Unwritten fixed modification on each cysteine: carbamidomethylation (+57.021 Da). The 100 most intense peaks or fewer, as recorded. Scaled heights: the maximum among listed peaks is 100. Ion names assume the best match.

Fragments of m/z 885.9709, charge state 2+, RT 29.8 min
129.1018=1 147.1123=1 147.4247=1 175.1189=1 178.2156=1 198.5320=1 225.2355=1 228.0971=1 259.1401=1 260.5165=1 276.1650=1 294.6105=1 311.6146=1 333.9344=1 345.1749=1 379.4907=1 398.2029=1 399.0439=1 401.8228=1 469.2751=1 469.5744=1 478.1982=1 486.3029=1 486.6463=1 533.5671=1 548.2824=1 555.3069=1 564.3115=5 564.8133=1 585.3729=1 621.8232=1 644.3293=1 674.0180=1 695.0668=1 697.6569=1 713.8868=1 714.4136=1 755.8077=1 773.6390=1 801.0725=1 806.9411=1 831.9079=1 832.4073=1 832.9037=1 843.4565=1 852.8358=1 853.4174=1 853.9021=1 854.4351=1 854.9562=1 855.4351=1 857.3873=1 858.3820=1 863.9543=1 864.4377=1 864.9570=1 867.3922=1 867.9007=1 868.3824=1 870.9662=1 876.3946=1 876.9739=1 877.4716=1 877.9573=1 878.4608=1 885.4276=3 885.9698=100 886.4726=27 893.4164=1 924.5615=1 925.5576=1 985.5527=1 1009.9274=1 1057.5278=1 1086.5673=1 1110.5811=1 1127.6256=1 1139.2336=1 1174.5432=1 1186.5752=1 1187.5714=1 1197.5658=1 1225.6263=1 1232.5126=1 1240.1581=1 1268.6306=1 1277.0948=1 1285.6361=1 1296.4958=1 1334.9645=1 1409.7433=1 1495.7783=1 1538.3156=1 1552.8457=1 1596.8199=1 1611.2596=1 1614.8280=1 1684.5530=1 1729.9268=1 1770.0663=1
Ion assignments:
* 175.1189 = y1
* 228.0971 = b3-H2O
* 259.1401 = y2-NH3
* 276.1650 = y2
* 345.1749 = b4
* 398.2029 = b5-H2O
* 469.2751 = y4-NH3
* 486.3029 = y4
* 555.3069 = y9-H2O^2+
* 564.3115 = y9^2+
* 564.8133 = y9^2+ isotope
* 585.3729 = y5
* 621.8232 = y10^2+
* 644.3293 = b7
* 713.8868 = y12^2+
* 714.4136 = y6
* 806.9411 = y14^2+
* 843.4565 = y7
* 876.9739 = p-H2O^2+
* 877.4716 = p-H2O^2+ isotope
* 885.9698 = p^2+
* 886.4726 = p^2+ isotope
* 1057.5278 = b10
* 1110.5811 = y9-NH3
* 1127.6256 = y9
* 1186.5752 = b11
* 1187.5714 = b11 isotope
* 1225.6263 = y10-NH3
* 1285.6361 = b12
* 1409.7433 = y12-NH3
* 1495.7783 = b14
* 1596.8199 = b15
Shortlist:
1) ASSVALDQREEVPLTR (99%)
Molecular formula: C74H127N23O27; Precursor mass error: +0.0 ppm; Explained intensity: 93%

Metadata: Sample conditions: run type: standard. Fragmentation | HCD. These are synthetic peptides, not a digest.